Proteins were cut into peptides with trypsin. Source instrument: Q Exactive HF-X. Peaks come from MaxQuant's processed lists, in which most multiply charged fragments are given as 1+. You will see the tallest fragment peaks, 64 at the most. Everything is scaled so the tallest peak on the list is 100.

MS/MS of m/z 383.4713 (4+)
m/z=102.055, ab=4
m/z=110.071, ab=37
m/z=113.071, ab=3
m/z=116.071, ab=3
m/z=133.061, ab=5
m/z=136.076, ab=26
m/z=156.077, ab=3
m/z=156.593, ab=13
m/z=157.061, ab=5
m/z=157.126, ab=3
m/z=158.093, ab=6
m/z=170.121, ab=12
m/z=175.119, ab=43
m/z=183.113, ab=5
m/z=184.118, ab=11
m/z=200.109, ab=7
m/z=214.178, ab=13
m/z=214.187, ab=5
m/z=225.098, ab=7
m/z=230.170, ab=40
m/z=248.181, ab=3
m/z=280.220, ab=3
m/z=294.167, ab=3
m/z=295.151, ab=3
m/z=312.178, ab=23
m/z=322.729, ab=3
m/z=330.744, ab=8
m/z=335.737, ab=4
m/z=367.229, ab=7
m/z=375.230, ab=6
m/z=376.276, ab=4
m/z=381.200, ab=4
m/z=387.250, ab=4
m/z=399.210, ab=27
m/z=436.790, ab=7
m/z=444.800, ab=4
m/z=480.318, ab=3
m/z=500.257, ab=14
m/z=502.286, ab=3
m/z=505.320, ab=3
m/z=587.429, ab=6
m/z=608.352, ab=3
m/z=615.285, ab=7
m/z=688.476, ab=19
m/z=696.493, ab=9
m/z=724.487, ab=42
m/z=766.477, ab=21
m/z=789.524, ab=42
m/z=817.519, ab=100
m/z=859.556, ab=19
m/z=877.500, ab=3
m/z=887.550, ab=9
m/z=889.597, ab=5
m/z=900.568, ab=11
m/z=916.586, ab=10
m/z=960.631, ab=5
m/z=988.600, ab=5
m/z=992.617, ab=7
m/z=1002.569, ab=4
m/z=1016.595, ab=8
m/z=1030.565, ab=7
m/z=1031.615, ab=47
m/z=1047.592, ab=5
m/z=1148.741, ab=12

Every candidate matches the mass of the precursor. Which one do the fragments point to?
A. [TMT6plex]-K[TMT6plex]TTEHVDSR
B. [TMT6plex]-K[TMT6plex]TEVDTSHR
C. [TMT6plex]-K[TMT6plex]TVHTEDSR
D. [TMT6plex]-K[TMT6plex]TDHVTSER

Option: B; peptide: [TMT6plex]-K[TMT6plex]TEVDTSHR. Matched b and y ions stand at 4 for A, 12 for B, 3 for C and 3 for D.

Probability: 0.99
Interpreted peaks: 102.055 is immonium E | 110.071 is immonium H | 156.593 is y2 2+ | 158.093 is y1-NH3 | 175.119 is y1 | 200.109 is y3 2+ | 225.098 is int SH | 230.170 is cleaved tag | 294.167 is y2-H2O | 295.151 is y2-NH3 | 312.178 is y2 | 335.737 is b2-H2O 2+ | 381.200 is y3-H2O | 399.210 is y3 | 500.257 is y4 | 587.429 is b1 | 615.285 is y5 | 688.476 is b2 | 789.524 is a3 | 817.519 is b3 | 916.586 is b4 | 1031.615 is b5